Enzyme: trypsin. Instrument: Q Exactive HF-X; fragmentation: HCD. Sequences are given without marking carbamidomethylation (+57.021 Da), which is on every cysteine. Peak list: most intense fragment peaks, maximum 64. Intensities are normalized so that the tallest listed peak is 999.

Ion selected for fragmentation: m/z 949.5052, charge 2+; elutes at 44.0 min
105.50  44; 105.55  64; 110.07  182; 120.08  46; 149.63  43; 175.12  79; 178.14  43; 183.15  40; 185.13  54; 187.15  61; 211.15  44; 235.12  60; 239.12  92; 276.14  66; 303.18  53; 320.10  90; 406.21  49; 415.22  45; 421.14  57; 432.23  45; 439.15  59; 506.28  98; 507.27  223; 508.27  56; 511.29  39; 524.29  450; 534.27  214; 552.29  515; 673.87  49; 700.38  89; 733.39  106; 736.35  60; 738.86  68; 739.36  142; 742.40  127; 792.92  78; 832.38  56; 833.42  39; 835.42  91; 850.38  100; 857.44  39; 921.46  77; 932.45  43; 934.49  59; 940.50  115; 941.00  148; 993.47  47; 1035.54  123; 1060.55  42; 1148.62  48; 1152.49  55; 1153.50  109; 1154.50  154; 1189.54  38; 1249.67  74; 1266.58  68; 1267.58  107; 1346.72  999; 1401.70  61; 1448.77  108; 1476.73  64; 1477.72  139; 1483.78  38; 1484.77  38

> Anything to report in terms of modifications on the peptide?
No, nothing to report.

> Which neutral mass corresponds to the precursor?
First m/z − 1.00728, then × 2: 1896.996 Da.

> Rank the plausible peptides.
LAETHPTLTVVNDQFGR 99%

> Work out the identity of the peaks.
ion	m/z
imm. H	110.07
imm. F	120.08
y1	175.12
b2	185.13
int HP	235.12
int TH	239.12
int QF	276.14
b4	415.22
y4	507.27
a5	524.29
b5-18	534.27
b5	552.29
y12^2+	673.87
y13-18^2+	733.39
y6	736.35
y13^2+	742.40
y14^2+	792.92
y7	835.42
y15^2+	857.44
y8	934.49
precursor-18^2+	940.50
precursor-17^2+	941.00
y9	1035.54
y10	1148.62
y11	1249.67
y12	1346.72
y13	1483.78